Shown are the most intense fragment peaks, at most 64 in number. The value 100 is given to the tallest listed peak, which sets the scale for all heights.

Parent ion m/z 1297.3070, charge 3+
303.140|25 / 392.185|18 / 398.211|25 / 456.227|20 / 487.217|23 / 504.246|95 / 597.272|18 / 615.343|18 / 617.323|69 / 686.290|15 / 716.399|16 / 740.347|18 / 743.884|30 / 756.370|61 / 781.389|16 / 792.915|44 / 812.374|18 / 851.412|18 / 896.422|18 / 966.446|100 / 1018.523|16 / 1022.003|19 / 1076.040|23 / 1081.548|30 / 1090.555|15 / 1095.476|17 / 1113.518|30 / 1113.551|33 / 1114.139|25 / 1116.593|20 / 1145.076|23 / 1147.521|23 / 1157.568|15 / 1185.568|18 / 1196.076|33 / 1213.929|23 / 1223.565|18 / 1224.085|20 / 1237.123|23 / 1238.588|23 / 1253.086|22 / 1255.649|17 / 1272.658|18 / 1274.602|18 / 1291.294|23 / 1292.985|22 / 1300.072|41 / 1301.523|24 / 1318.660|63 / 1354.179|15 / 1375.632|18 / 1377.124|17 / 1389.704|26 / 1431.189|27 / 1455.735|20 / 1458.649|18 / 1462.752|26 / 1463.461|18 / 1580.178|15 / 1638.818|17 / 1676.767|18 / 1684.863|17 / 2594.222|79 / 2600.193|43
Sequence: FAPLSVTNTVNGANVVTTYTEAQQQAAFDAYINQDK
Confidence: probable
Close rivals: nothing close
PTMs: none; Calculated mass: 3888.8806 Da; Share of listed intensity explained: 32%; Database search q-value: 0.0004; Taxon: Flavobacterium johnsoniae
Ion assignments: [(504.246, "y4+"), (617.323, "y5+"), (851.412, "y7+"), (966.446, "y8+"), (1113.518, "y9+"), (756.370, "y13++"), (615.343, "b6+"), (716.399, "b7+"), (1272.658, "b13+"), (487.217, "y4-NH3+"), (1238.588, "y11-NH3+"), (2600.193, "y23-H2O+"), (1255.649, "b13-NH3+"), (1291.294, "precursor-H2O+++")]

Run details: Taxonomy: Flavobacterium johnsoniae. Recorded for this sample: medium: CYE medium. For digestion, trypsin was used. Instrument for these spectra: timsTOF Pro.